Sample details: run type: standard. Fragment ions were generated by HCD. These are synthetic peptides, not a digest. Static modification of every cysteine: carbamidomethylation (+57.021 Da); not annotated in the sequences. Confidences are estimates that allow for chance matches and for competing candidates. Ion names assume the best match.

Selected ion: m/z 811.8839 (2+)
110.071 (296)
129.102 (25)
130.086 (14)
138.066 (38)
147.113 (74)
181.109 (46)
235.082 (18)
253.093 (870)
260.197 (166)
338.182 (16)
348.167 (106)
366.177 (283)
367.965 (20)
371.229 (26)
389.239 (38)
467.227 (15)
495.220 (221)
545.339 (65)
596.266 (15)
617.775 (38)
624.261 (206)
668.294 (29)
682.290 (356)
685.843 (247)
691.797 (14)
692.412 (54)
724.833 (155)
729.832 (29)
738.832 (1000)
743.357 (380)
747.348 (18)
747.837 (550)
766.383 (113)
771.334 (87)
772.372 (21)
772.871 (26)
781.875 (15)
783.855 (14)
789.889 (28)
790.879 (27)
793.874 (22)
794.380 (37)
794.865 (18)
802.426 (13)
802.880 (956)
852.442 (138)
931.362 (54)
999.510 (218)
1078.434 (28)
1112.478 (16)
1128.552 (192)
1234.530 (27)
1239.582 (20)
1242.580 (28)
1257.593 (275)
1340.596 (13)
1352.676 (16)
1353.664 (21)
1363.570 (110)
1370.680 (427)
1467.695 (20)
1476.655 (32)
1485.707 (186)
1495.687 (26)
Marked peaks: 110.071 = imm H | 129.102 = y1-18 | 130.086 = y1-17 | 147.113 = y1 | 235.082 = b2-18 | 253.093 = b2 | 260.197 = y2 | 338.182 = a3 | 348.167 = b3-18 | 366.177 = b3 | 371.229 = y3-18 | 389.239 = y3 | 467.227 = a4 | 495.220 = b4 | 545.339 = y4 | 596.266 = a5 | 617.775 = b9^2 | 624.261 = b5 | 682.290 = b10^2 | 685.843 = y10^2 | 692.412 = y5 | 729.832 = b11-18^2 | 738.832 = b11^2 | 743.357 = y11^2 | 771.334 = b6 | 802.880 = prec-18^2 | 852.442 = y6 | 931.362 = b7 | 999.510 = y7 | 1078.434 = b8 | 1128.552 = y8 | 1234.530 = b9 | 1239.582 = y9-18 | 1257.593 = y9 | 1352.676 = y10-18 | 1363.570 = b10 | 1370.680 = y10 | 1467.695 = y11-18 | 1476.655 = b11 | 1485.707 = y11
Proposed peptides:
1. HDIEEFCFREIK (99%)
PTMs: only the fixed ones; Calculated monoisotopic mass: 1621.7559 Da; Precursor error: -1.6 ppm